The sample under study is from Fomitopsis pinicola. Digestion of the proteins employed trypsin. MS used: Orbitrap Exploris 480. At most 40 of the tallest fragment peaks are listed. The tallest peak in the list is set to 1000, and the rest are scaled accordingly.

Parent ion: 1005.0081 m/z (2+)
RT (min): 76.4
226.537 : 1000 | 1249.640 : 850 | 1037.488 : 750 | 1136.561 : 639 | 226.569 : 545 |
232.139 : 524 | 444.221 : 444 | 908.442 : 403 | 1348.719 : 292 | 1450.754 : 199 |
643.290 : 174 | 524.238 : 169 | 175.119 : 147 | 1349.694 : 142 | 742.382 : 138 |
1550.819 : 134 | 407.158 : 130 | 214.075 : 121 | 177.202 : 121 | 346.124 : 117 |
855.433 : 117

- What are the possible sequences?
  1. LSEETTVLVESYTLPDGR, very strong, 99%

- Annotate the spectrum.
  175.119	y1
232.139	y2
346.124	internal SEE
444.221	y4
643.290	b6-H2O
855.433	b8-H2O
908.442	y8
1037.488	y9
1136.561	y10
1249.640	y11
1348.719	y12
1550.819	y14

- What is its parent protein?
  Actin-related protein 2 (DAEQUDRAFT_727591, A0A165PWI6, Daedalea quercina), residues 230 to 247 (other genes whose proteins hold it: 1).